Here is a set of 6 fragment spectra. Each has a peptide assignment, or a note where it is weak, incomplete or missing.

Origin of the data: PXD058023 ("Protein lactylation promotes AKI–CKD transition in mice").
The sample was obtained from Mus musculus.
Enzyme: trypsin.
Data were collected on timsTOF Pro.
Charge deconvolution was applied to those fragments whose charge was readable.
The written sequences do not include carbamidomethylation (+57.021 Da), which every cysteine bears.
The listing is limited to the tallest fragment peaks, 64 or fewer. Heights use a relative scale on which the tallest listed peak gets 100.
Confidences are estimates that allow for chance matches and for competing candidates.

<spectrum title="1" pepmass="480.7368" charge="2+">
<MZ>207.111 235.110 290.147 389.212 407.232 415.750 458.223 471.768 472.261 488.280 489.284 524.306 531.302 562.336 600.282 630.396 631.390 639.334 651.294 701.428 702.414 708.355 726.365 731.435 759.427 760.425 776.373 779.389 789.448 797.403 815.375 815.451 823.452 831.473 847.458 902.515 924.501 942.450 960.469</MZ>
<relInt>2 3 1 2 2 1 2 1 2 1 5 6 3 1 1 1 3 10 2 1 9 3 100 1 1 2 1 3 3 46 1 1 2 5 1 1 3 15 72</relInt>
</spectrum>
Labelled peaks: y3+ +K[+86.0368]YK = 524.306, y4+ +D = 639.334, y5+ +S = 726.365, y6+ +A = 797.403, b2+ +YA = 235.110, b5+ +SDK[+86.0368] = 651.294, y5-H2O+ = 708.355, y6-H2O+ = 779.389, a2+ = 207.111, precursor+ = 960.469
Shortlist:
1) YASDK[+86.0368]YK [highly likely, 85%]
PTMs: hydroxyisobutyrylation on K5; Formula: C44H65N9O15; Precursor error: -1.0 ppm; Species: Mus musculus; Residues the ladder does not order: Y6-K7

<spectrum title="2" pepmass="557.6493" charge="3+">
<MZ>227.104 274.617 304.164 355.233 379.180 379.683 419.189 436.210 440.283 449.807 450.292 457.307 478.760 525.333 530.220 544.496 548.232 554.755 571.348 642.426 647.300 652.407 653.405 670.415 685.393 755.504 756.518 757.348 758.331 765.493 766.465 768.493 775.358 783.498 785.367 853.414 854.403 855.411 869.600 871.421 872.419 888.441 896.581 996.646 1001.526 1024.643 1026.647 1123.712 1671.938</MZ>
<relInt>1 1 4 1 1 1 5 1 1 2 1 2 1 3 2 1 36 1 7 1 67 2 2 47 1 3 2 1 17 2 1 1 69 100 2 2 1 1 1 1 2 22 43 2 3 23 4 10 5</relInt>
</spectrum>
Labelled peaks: y2+ +ER = 304.164, y3+ +D = 419.189, y4+ +E = 548.232, y4++ = 274.617, y5+ +V = 647.300, y6+ +Q = 775.358, y7+ +L = 888.441, y8+ +L = 1001.526, b4+ = 571.348, b5+ +V = 670.415, b6+ +L = 783.498, b7+ +L = 896.581, b8+ +Q = 1024.643, b9+ +V = 1123.712, y4-H2O+ = 530.220, y6-H2O+ = 757.348, y6-NH3+ = 758.331, y6-H2O++ = 379.180, y7-NH3+ = 871.421, y7-NH3++ = 436.210, b5-H2O+ = 652.407, b6-H2O+ = 765.493, b6-NH3+ = 766.465, b7-NH3++ = 440.283, a6+ = 755.504, a8+ = 996.646, LLQ internal = 355.233
Shortlist:
1) KLK[+72.0211]EVLLQVEDER [about even, 50%]
2) K[+72.0211]LKEVLLQVEDER [less likely, 25%]
These differ only in where the modification sits.

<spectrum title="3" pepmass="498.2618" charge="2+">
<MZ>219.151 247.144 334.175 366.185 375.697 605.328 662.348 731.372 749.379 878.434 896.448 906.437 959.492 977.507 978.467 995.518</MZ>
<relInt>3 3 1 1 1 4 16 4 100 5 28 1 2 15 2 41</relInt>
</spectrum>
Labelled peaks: y5+ = 662.348, y6+ +S = 749.379, y7+ +F = 896.448, b2+ +VF = 247.144, b3+ +S = 334.175, b5+ +GK[+86.0368] = 605.328, y6-H2O+ = 731.372, y6-H2O++ = 366.185, y7-H2O+ = 878.434, a2+ = 219.151, precursor+ = 995.518
Shortlist:
1) VFSGK[+86.0368]SER [highly likely, 90%]
PTMs: hydroxyisobutyrylation on K5; Formula: C43H70N12O15; Precursor error: +0.7 ppm; Species: Mus musculus; Residues the ladder does not order: G4-K5, S6-R8

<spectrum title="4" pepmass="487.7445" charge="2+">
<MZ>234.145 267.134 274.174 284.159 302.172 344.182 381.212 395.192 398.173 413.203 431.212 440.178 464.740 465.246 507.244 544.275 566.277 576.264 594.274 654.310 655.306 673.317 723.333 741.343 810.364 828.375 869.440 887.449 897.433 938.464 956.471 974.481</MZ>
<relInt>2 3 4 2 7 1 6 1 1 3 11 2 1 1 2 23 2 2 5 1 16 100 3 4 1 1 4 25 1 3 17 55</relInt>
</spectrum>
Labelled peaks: y2+ +SK = 234.145, y3+ +F = 381.212, y4+ +Y = 544.275, y5+ +E = 673.317, y6+ +K[+86.0368] = 887.449, b2+ +SK[+86.0368] = 302.172, b3+ +E = 431.212, b4+ +Y = 594.274, b5+ +F = 741.343, b6+ +S = 828.375, y5-H2O+ = 655.306, y6-H2O+ = 869.440, b2-H2O+ = 284.159, b3-H2O+ = 413.203, b4-H2O+ = 576.264, b5-H2O+ = 723.333, b6-H2O+ = 810.364, a2+ = 274.174, a4+ = 566.277, precursor+ = 974.481, K[+86.0368]E internal = 344.182, EYF internal = 440.178, K[+86.0368]EY internal = 507.244, K[+86.0368]EYF internal = 654.310
Shortlist:
1) SK[+86.0368]EYFSK [highly likely, 90%]
PTMs: hydroxyisobutyrylation on K2; Formula: C45H67N9O15; Precursor error: -1.2 ppm; Residues the ladder does not order: none

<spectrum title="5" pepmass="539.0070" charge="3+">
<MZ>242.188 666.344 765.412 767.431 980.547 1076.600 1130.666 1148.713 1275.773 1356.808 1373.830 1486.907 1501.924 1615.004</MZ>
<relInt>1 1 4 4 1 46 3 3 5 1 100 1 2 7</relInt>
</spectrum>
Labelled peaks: y9+ = 1148.713, y12+ +PGA = 1373.830, y13+ +K = 1501.924, b2+ +LK = 242.188, y12-NH3+ = 1356.808, precursor+ = 1615.004
Shortlist:
1) LKPGAPLRPK[+86.0368]LNPK [less likely, 35%]

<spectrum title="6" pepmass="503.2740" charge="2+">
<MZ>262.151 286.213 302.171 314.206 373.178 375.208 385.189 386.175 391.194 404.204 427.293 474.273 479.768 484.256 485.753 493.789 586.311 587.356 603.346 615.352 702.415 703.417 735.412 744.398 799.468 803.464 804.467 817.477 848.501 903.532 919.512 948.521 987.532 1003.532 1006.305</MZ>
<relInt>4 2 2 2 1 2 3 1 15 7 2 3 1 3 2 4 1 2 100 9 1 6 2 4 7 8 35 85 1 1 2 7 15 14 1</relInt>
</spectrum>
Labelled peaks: y2+ +SR = 262.151, y3+ +E = 391.194, y5+ +VI = 603.346, y6+ +K[+86.0368] = 817.477, y7+ +M = 948.521, b5+ = 615.352, b6+ +E = 744.398, y3-H2O+ = 373.178, y6-H2O+ = 799.468, b3-H2O+ = 385.189, b3-NH3+ = 386.175, b4-H2O+ = 484.256, a3+ = 375.208, a5+ = 587.356, K[+86.0368]V-CO internal = 286.213, K[+86.0368]V internal = 314.206, K[+86.0368]VI internal = 427.293
Shortlist:
1) GMK[+86.0368]VIESR [highly likely, 90%]
PTMs: hydroxyisobutyrylation on K3; Formula: C42H76N12O14S; Precursor error: +1.0 ppm; Species: Mus musculus; Residues the ladder does not order: V4-I5, S7-R8